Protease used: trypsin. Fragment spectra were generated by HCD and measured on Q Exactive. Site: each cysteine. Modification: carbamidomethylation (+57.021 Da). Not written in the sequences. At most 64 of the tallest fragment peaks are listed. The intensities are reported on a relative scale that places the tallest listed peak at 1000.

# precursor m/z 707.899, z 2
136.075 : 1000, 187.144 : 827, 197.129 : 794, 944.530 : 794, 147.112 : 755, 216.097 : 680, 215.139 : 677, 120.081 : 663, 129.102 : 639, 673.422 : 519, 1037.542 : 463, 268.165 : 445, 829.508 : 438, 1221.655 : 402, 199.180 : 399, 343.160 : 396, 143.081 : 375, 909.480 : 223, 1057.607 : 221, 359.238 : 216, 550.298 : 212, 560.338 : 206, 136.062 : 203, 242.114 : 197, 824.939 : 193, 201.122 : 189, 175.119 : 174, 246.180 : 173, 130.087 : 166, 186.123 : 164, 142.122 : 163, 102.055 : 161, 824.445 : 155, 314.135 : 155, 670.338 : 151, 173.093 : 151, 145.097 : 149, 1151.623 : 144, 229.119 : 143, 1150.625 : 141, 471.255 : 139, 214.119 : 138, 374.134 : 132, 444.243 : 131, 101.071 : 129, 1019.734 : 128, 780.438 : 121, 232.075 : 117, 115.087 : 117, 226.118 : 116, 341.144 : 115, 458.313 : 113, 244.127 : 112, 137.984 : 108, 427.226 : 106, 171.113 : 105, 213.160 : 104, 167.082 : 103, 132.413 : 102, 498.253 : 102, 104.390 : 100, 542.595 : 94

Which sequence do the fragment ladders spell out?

The uncharged mass of the precursor at m/z 707.899 (2+) is 1413.783 Da.

y series | from C-terminus | start H2O + H+ (19.018):
y1 147.112: +128.094 = K
y2 246.180: +99.068 = V
y? 560.338: +314.158 = a gap that could be K + W
y? 673.422: +113.084 = L/I
y? 829.508: +156.086 = a gap that could be R, or G + V
y? 944.530: +115.022 = D
y? 1057.607: +113.077 = L/I
What remains between the final y ion and the whole peptide (MH+)? 357.18 = an open gap

b ions: N-terminus first, starting mass one proton (1.007):
b2 143.081: +142.074 = maybe A + A
b3 244.127: +101.046 = T
b5 471.255: +227.128 = a gap that could be A + R, or L/I + N, or Q + V

b 244.127 plus y 1057.607 differs from the neutral mass plus two protons by 114.06 = N

Sequence with mass gaps: <142.074>TNLD<156.086>L<314.158>VK. I and L are not distinguished.

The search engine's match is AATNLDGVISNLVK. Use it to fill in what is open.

- AA: calculated 142.074, observed 142.074
- GV: calculated 156.090, observed 156.086
- SNL: calculated 314.159, observed 314.158
Peptide mass: 1413.783 Da (calculated).

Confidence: 0.99
Matched peaks:
m/z 115.087: a2+
m/z 129.102: y1-H2O+
m/z 130.087: y1-NH3+
m/z 143.081: b2+
m/z 147.112: y1+
m/z 226.118: b3-H2O+
m/z 244.127: b3+
m/z 246.180: y2+
m/z 341.144: b4-NH3+
m/z 343.160: int NLD
m/z 471.255: b5+
m/z 560.338: y5+
m/z 673.422: y6+
m/z 829.508: y8+
m/z 944.530: y9+
m/z 1057.607: y10+